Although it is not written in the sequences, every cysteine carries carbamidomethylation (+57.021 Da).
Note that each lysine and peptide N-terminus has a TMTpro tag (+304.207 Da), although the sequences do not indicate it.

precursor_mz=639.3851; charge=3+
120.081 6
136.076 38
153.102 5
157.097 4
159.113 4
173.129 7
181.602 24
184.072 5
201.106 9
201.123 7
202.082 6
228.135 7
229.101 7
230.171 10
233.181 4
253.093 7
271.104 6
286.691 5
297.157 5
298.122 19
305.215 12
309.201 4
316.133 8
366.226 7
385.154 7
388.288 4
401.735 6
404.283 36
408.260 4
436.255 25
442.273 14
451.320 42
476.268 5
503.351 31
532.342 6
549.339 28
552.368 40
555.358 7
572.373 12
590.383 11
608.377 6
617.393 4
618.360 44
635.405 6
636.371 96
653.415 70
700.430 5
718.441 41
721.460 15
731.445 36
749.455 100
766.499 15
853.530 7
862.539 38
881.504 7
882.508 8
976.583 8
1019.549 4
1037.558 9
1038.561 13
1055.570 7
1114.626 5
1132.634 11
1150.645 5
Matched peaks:
749.455: b4
636.371: b3
653.415: y3
618.360: b3-18
451.320: y1
552.368: y2
862.539: b5
731.445: b4-18
549.339: b2
436.255: b1
766.499: y4
721.460: a4
305.215: cleaved tag
1132.634: b8-18
976.583: b6
173.129: int. LS-28
228.135: int. IN
201.123: int. LS
853.530: y5
202.082: int. NS
635.405: y3-18
608.377: a3
1150.645: b8
184.072: int. NS-18
408.260: a1
Best match: MLSIINSSITTK
Est. probability: 0.99
Chemical formula: C72[13C]14H152N16[15N]4O25S | Theoretical neutral mass: 1915.1309 Da | Share of listed intensity explained: 61% | Bonds covered: 11 of 11 | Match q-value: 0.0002 | Organism: Mus musculus | Neutral mass: 1915.133 Da | Cleavage: one end was not made by the enzyme | Residues whose order the peaks leave open: none

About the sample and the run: Taxonomy: Mus musculus. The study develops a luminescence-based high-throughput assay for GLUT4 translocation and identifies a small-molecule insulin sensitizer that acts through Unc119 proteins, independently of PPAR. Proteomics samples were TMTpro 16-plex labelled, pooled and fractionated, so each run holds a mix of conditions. Protease for the digest: trypsin. Which instrument and fragmentation? Orbitrap Eclipse and HCD.